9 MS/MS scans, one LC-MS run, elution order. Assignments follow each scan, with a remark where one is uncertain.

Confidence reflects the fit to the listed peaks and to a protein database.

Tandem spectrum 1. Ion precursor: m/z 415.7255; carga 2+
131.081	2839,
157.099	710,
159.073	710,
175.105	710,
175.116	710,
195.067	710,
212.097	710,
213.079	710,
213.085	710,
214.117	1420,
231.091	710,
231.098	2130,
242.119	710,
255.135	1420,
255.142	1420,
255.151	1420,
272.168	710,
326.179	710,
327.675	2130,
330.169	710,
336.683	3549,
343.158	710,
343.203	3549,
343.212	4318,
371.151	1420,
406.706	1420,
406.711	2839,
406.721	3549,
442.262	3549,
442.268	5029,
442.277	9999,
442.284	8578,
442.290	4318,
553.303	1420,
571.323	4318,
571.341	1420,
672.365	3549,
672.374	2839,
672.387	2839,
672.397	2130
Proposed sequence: SATEVAPR, very strong
PTMs: none
Chemical formula: C34H59N11O13
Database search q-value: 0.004
Species: Chlamydomonas reinhardtii
Ion assignments:
- y4, 442.28
- y3, 343.21
- y5, 571.32
- y6(2+), 336.68
- precursor-H2O(2+), 406.72
- y6, 672.37
- a2, 131.08
- int TE, 231.10
- y6-H2O(2+), 327.68
- y2-NH3, 255.14
- b4-H2O, 371.15
- y5-H2O, 553.30
- b2, 159.07
- y1, 175.12
- int TE-H2O, 213.09
- y2, 272.17
- y3-NH3, 326.18

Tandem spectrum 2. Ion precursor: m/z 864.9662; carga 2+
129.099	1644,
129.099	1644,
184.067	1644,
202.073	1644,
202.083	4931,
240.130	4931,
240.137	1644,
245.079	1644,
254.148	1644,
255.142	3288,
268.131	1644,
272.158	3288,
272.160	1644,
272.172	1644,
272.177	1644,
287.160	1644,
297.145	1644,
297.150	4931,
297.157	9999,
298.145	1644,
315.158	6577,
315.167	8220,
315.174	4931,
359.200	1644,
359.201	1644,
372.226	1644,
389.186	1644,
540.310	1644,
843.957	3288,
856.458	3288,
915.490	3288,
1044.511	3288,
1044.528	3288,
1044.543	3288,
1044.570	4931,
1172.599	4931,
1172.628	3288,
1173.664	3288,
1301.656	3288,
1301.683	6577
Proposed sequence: (+43.01)-GTLLEKEENITVSPR, moderate
Ion assignments:
- b3-H2O, 297.16
- b3, 315.17
- b2, 202.08
- y2-NH3, 255.14
- precursor-NH3(2+), 856.46
- y8, 915.49
- y9, 1044.53
- y10, 1172.63
- y11, 1301.66
- y2, 272.17
- y3, 359.20

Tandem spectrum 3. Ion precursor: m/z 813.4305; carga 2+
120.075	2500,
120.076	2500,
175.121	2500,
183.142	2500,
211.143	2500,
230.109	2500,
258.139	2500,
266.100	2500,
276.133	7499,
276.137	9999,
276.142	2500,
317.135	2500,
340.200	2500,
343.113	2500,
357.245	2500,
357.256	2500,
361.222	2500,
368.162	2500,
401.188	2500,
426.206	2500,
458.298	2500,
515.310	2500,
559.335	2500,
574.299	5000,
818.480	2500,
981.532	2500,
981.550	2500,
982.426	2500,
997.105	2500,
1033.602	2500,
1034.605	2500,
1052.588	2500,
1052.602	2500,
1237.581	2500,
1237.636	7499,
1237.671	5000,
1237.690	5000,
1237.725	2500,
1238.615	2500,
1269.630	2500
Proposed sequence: AGFIGQAYTTGTTPLK, moderate
Ion assignments:
- b3, 276.13
- y12, 1237.64
- b6, 574.30
- y3, 357.25
- y4, 458.30
- y5, 559.34
- y9, 981.53
- b13, 1269.63

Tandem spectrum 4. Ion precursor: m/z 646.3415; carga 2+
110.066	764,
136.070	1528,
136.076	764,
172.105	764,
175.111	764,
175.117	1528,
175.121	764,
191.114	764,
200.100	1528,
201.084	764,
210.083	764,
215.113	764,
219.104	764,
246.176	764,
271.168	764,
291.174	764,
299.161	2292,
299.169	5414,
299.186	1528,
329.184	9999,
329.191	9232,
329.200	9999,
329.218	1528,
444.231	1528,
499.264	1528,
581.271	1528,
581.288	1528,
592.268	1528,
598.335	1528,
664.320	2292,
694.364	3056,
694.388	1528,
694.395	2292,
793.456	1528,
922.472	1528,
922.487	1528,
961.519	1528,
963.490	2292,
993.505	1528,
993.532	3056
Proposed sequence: (+43.01)-GVVAEVIHDPGR, moderate
Ion assignments:
- y3, 329.19
- b3, 299.17
- y6, 694.36
- b9, 963.49
- b2, 200.10
- y5, 581.27
- y8, 922.47
- y9, 993.51
- a2, 172.11
- y1, 175.12
- y2-NH3, 215.11

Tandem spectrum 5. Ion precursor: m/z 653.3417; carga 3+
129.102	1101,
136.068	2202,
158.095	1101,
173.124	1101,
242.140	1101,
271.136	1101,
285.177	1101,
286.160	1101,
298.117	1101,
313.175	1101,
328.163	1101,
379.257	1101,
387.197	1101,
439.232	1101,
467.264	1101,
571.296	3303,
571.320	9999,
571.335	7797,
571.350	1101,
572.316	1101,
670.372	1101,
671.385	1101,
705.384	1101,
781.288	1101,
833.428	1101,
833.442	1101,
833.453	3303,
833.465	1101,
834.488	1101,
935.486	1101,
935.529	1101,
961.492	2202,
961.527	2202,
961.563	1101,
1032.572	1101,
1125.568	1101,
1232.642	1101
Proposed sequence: GALAGAADVAEAGAYVPLADR, weak
Ion assignments:
- y5, 571.32
- y7, 833.45
- y9, 961.53
- y1-NH3, 158.10
- y5(2+), 286.16
- y10, 1032.57
- b14, 1125.57
- y12, 1232.64

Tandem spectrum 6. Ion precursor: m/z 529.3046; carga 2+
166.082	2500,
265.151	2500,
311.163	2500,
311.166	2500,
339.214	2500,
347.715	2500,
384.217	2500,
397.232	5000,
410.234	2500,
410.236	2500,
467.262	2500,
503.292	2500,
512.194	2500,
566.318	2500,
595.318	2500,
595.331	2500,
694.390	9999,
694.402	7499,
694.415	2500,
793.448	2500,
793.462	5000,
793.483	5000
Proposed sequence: QVGVPNVVVF, moderate
Ion assignments:
- b7, 694.39
- b8, 793.46
- y2, 265.15
- b4, 384.22
- int VPNV, 410.24
- b6, 595.32

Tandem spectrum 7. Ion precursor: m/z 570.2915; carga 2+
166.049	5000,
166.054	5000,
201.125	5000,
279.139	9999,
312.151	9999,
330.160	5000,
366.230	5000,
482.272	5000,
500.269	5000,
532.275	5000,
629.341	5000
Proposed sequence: EVTLGFVDLM(+15.99), moderate
Ion assignments:
- y2, 279.14
- b3-H2O, 312.15
- y1, 166.05
- a2, 201.13
- b3, 330.16
- b5, 500.27
- b6-H2O, 629.34

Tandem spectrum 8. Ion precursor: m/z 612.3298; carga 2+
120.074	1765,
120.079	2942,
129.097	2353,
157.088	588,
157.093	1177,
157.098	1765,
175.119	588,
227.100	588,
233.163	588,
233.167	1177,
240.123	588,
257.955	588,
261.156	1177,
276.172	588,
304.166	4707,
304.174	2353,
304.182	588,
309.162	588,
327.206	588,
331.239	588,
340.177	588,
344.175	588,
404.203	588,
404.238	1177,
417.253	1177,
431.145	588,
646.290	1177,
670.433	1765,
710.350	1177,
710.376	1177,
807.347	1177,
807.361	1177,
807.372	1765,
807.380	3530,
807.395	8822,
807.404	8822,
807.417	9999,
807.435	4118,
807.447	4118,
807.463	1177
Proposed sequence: (+43.01)-LFLPSGLYDR, strong
PTMs: carbamylation on the N-terminus
Chemical formula: C57H86N14O16
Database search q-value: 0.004
Species: Chlamydomonas reinhardtii
Ion assignments:
- y7, 807.40
- b2, 304.17
- imm(F), 120.08
- b1, 157.10
- b3, 417.25
- y6, 710.35
- y1, 175.12
- a2, 276.17
- y7(2+), 404.20

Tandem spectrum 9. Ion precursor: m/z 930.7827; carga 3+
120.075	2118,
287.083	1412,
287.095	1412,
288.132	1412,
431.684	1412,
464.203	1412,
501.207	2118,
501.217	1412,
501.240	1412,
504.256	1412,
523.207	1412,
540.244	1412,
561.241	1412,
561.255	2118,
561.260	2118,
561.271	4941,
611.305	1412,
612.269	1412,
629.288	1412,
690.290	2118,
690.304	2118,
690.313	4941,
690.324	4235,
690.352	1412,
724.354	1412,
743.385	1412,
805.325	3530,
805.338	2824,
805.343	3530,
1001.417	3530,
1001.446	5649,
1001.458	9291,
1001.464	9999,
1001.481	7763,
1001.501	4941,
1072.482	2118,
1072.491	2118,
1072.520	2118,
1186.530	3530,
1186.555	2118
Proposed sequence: SANGDLALMDAVLEGFNAPVDEGAEER, strong
PTMs: none
Chemical formula: C117H184N32O45S
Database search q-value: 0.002
Species: Chlamydomonas reinhardtii
Ion assignments:
- y9, 1001.46
- y11, 1186.53
- y7, 805.34
- y5, 561.26
- y6, 690.30
- y10, 1072.49
- b6-H2O, 540.24
- b7-NH3, 612.27
- b7, 629.29
- b8-H2O, 724.35

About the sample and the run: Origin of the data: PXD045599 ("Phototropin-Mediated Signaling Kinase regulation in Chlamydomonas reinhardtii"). Organism(s): Chlamydomonas reinhardtii. Proteolysis was carried out with trypsin. The experiment used TripleTOF 5600 as its mass spectrometer.